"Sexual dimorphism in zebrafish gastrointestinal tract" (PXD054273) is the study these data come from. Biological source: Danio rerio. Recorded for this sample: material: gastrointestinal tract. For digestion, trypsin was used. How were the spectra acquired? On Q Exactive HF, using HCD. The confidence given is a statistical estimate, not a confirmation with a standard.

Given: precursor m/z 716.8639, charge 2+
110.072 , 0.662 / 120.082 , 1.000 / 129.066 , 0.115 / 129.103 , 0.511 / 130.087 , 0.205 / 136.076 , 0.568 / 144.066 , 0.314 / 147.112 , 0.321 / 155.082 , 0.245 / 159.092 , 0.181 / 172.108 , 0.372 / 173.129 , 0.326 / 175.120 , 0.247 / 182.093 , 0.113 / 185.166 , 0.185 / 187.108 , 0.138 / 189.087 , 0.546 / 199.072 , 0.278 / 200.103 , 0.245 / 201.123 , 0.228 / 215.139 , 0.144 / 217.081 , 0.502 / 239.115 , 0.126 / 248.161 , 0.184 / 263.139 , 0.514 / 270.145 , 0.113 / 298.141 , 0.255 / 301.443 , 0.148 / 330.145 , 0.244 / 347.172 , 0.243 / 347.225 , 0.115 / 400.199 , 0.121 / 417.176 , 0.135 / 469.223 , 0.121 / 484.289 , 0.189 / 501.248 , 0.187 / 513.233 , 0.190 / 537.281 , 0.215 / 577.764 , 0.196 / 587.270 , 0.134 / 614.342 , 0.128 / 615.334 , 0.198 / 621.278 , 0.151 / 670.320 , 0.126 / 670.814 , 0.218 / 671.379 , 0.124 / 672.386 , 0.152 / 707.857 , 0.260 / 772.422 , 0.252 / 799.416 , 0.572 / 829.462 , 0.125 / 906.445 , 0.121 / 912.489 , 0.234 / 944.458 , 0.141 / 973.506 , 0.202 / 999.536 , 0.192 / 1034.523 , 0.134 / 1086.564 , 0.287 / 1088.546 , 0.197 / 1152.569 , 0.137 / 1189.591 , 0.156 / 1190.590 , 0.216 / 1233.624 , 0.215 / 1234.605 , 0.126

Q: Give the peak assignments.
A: y2 +PF 263.139 | y3 +H 400.199 | y4 +T 501.248 | y7 +GQI 799.416 | y8 +I 912.489 | y9 +S 999.536 | y10 +S 1086.564 | y11 +F 1233.624 | b2 +QA 200.103 | b3 +F 347.172 | b2-18 182.093 | b3-17 330.145 | b4-17 417.176 | b11-18 1152.569 | a2 172.108 | prec-18^2+ 707.857 | immonium H 110.072 | immonium F 120.082

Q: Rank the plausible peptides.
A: QAFSSIGQITHPF
Estimated confidence: 99%